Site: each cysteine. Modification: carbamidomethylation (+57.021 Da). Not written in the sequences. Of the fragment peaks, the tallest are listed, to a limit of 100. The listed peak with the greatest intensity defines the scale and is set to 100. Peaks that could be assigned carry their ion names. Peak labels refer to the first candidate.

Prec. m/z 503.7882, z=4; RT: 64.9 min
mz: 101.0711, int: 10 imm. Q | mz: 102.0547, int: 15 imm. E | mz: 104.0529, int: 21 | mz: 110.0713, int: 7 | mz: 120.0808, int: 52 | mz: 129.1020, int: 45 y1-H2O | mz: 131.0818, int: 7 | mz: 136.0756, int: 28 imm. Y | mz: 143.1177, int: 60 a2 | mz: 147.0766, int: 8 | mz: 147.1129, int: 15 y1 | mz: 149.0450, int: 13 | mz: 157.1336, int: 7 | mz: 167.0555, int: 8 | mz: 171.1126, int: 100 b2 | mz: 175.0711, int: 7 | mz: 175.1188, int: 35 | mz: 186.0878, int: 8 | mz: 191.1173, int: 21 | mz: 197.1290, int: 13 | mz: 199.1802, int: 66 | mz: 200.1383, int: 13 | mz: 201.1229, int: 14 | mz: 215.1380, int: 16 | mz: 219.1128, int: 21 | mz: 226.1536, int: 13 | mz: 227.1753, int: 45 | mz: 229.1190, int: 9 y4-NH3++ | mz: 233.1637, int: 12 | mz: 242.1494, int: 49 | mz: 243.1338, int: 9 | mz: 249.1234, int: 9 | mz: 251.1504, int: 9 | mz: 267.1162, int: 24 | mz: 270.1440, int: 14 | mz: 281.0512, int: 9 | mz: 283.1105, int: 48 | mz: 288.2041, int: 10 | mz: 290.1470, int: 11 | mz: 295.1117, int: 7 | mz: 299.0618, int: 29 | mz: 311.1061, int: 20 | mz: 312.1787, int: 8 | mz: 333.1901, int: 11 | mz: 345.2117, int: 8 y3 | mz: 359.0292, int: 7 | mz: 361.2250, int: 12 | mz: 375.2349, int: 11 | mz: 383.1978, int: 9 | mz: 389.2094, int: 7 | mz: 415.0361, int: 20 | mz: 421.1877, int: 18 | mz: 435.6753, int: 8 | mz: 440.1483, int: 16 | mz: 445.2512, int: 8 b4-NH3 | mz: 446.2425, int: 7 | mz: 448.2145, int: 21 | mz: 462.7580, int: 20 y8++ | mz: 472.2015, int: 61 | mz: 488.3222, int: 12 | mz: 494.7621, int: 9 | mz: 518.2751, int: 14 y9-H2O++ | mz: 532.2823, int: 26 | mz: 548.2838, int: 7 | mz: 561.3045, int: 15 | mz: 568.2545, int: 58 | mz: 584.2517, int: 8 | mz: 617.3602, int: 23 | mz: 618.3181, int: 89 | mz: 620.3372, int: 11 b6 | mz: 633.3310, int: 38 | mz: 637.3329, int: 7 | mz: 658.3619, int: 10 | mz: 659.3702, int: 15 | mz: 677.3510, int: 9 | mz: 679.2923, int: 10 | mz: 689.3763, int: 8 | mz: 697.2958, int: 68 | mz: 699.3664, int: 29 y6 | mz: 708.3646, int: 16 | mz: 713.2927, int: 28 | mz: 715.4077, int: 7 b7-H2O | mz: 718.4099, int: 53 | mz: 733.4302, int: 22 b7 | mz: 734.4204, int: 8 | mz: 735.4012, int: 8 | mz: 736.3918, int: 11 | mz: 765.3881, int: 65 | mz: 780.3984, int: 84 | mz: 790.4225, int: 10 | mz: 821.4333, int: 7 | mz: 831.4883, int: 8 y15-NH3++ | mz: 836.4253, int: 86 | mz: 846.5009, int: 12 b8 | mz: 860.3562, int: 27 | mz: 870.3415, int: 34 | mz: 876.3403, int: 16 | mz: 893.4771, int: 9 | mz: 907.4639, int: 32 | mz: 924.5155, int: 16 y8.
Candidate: IGYKGTILIEPKPQEPTK
Conf.: 90%
Also possible: n/a
Mods: none; Chemical formula: C93H154N22O27; Monoisotopic mass: 2011.1354 Da; Measured neutral mass: 2011.124 Da; Order not fixed by the main ion series: I1-G2, Y3-T6, I9-E10, P11-K12, P13-E15, P16-T17
Probable second peptide in the scan: VAAFGIDSAR (2+, m/z 503.77): 175.1188 y1, 242.1494 b3, 333.1901 y3, 446.2425 b5, 448.2145 y4, 618.3181 y6, 765.3881 y7, 836.4253 y8, 907.4639 y9

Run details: Enzyme used for proteolysis: trypsin. Tandem mass spectra were obtained on Orbitrap Exploris 480 by means of HCD fragmentation.